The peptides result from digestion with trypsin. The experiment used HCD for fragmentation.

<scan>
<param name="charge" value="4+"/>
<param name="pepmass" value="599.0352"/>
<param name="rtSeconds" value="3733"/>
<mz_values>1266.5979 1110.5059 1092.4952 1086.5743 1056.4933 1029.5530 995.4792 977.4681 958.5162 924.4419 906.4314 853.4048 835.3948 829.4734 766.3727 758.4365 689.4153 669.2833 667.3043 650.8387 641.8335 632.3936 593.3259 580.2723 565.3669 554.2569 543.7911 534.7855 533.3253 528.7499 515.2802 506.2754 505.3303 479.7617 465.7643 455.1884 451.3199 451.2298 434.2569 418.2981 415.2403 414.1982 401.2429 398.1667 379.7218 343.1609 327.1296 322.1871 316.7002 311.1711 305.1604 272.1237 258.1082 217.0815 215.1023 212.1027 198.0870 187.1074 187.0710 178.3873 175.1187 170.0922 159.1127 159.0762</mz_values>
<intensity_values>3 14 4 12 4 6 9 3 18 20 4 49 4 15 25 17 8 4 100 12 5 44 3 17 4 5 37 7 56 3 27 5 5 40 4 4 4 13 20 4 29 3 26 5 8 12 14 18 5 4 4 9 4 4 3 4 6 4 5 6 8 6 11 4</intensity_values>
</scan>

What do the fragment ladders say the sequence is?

For the precursor at m/z 599.0352 in charge state 4+, the neutral mass is 2392.112 Da.

y series, read from the C-terminus, beginning at water plus a proton (19.018):
y1 175.1187: +156.1009 = R
y2 322.1871: +147.0684 = F
y3 451.2298: +129.0427 = E
y4 580.2723: +129.0425 = E
y5 667.3043: +87.0320 = S
y6 766.3727: +99.0684 = V
y7 853.4048: +87.0321 = S
y8 924.4419: +71.0371 = A
y9 995.4792: +71.0373 = A
y10 1110.5059: +115.0267 = D
y(n) 1266.5979: +156.0920 = a gap (could be R, or G + V, in either order)
Beyond the last y ion, up to the whole peptide (MH+): 1126.52 = a stretch of undetermined residues

The b-ion series, read from the N-terminus, with a start of 1.007 (one proton):
b1 434.2569: +433.2496 = E with the terminal +304.21
b2 533.3253: +99.0684 = V
b3 632.3936: +99.0683 = V
b4 689.4153: +57.0217 = G
b(n) 1056.4933: +367.0780 = a stretch of undetermined residues

Between the cleavages of b 1056.4933 and y 1266.5979, by the precursor mass: 71.04 = A

Combined: (tmtpro)-EVVG<367.0780>A<156.0920>DAASVSEEFR. These steps give only the mass of each gap.

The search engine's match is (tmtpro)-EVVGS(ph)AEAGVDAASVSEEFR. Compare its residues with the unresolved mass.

367.0780 = S(ph)AE (calculated 367.078)
156.0920 = GV (calculated 156.090)
The whole peptide comes to 2392.112 Da, against 2392.112 measured.

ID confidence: 0.99
Interpreted peaks:
y5: 667.3043
b2: 533.3253
y7: 853.4048
b3: 632.3936
y6: 766.3727
b1: 434.2569
y8: 924.4419
b7-H3PO4: 958.5162
y2: 322.1871
b5-H3PO4: 758.4365
y4: 580.2723
b6-H3PO4: 829.4734
y10: 1110.5059
y3: 451.2298
internal AGVD: 343.1609
b9-H3PO4: 1086.5743
internal SV-CO: 159.1127
internal AEA: 272.1237
y9: 995.4792
b4: 689.4153
y1: 175.1187
b8-H3PO4: 1029.5530
a2: 505.3303
internal DA: 187.0710
internal SV: 187.1074
y2-NH3: 305.1604
y8-H2O: 906.4314
y7-H2O: 835.3948
internal EAG: 258.1082
b7: 1056.4933
internal SE: 217.0815
y10-H2O: 1092.4952
internal AS: 159.0762
internal VD: 215.1023
y9-H2O: 977.4681
y12: 1266.5979